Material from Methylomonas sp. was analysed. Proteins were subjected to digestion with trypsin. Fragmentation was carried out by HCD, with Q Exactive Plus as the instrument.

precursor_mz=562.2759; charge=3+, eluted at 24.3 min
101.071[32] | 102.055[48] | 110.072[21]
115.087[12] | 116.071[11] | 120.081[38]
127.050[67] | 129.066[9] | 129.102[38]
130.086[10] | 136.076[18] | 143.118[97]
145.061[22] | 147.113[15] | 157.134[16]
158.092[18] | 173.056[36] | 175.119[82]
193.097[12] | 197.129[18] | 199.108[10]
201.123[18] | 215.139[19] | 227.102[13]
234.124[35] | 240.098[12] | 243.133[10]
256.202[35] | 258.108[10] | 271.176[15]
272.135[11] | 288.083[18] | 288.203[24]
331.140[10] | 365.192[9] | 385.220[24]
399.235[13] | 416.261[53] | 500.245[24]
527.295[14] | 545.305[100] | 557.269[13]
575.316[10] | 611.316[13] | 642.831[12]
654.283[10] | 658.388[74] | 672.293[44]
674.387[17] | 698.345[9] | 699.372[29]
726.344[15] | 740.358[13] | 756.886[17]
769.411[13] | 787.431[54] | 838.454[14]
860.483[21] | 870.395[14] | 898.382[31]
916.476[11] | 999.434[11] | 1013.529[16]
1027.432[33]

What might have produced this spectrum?
1. GDDLRDPEELEQIR (99%)

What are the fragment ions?
545.305 -> y4 | 175.119 -> y1 | 658.388 -> y5 | 787.431 -> y6 | 416.261 -> y3 | 102.055 -> immonium E | 672.293 -> b6 | 173.056 -> b2 | 1027.432 -> b9 | 101.071 -> immonium Q | 898.382 -> b8 | 699.372 -> y11^2 | 385.220 -> int(DLR) | 500.245 -> int(DDLR) | 288.203 -> y2 | 145.061 -> a2 | 215.139 -> int(EL-28) | 158.092 -> y1-17 | 288.083 -> b3 | 756.886 -> y12^2 | 1013.529 -> y8 | 271.176 -> y2-17 | 527.295 -> y4-18 | 870.395 -> a8 | 227.102 -> int(PE) | 399.235 -> y3-17 | 557.269 -> b5 | 642.831 -> y10^2 | 240.098 -> int(EQ-18) | 272.135 -> int(RD) | 999.434 -> a9 | 916.476 -> y7 | 654.283 -> b6-18 | 199.108 -> int(PE-28) | 243.133 -> int(EL) | 258.108 -> int(EQ)

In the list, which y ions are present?
y1, y2, y3, y4, y5, y6, y7, y8, y10, y11 and y12.

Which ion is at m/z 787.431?
For m/z 787.431, the assignment is y6: the last 6 residues (ELEQIR), charge 1+.

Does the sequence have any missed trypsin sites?
1, located after R5.